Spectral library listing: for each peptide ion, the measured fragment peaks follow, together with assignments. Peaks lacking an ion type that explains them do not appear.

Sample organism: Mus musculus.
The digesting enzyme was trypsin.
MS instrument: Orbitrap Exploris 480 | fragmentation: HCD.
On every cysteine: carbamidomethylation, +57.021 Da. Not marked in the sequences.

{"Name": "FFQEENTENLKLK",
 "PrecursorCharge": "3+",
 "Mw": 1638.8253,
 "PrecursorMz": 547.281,
 "mz": [120.081,129.102,130.086,147.113,242.186,258.110,260.196,267.149,276.134,295.145,388.293,501.375,615.419,664.843,744.464,845.512,959.561,1088.597,1217.633],
 "rel": [100,38,13,21,4,3,9,20,4,3,5,3,6,4,5,4,3,3,3],
 "ion": ["immonium F","y1-H2O","y1-NH3","y1","y2-H2O","int QE","y2","a2","int FQ","b2","y3","y4","y5","y11-NH3(2+)","y6","y7","y8","y9","y10"]}
How sure: 99%

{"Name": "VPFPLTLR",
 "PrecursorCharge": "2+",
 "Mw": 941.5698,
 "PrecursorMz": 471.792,
 "mz": [120.081,158.092,169.133,175.119,183.149,187.144,197.128,211.144,215.139,217.133,245.128,271.178,288.203,300.197,312.194,344.195,358.212,373.731,389.251,422.258,502.334,581.379,582.363,599.386,729.432,746.455,843.508],
 "rel": [20,4,11,16,8,2,15,5,3,39,15,2,2,22,2,2,3,3,6,2,9,1,4,100,3,28,13],
 "ion": ["immonium F","y1-NH3","a2","y1","int PL-CO","int LT-CO","b2","int PL","int LT","int PF-CO","int PF","y2-NH3","y2","y5(2+)","int PLT","b3","int FPL","y6(2+)","y3","y7(2+)","y4","y5-H2O","y5-NH3","y5","y6-NH3","y6","y7"]}
How sure: 99%

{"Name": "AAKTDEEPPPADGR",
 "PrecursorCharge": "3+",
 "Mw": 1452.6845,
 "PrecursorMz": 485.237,
 "mz": [112.087,115.086,143.082,158.093,167.118,175.119,195.112,217.081,227.101,232.140,258.131,271.175,284.123,306.658,346.124,355.185,372.223,381.174,418.204,474.221,487.252,498.229,515.257,594.296,598.283,612.310,616.290,692.330,709.363,717.340,727.326,745.335],
 "rel": [3,11,9,5,5,17,7,4,6,56,10,4,3,49,5,25,3,4,8,5,8,7,100,5,6,63,14,4,19,3,12,35],
 "ion": ["immonium R-NH3","a2","b2","y1-NH3","int PP-CO","y1","int PP","int TD","int EP","y2","y5(2+)","b3","int PAD","y6(2+)","int TDE","y7(2+)","b4","int PPAD","y4","int KTDE","b5","y5-NH3","y5","y6-H2O","b6-H2O","y6","b6","y7-NH3","y7","a7","b7-H2O","b7"]}
How sure: 99%

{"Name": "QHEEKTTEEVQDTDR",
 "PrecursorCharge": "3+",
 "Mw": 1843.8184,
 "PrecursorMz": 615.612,
 "mz": [110.071,175.119,248.114,249.098,308.641,378.145,391.193,506.217,507.185,548.239,609.620,609.944,617.255,634.281,733.344,862.389,991.431,1092.490,1193.543],
 "rel": [34,45,21,38,12,14,44,55,15,12,11,16,34,100,57,41,22,14,12],
 "ion": ["immonium H","y1","b2-H2O","b2-NH3","y5-H2O(2+)","b3-NH3","y3","y4","b4-NH3","b9-NH3(2+)","parent-H2O(3+)","parent-NH3(3+)","y5-NH3","y5","y6","y7","y8","y9","y10"]}
How sure: 99%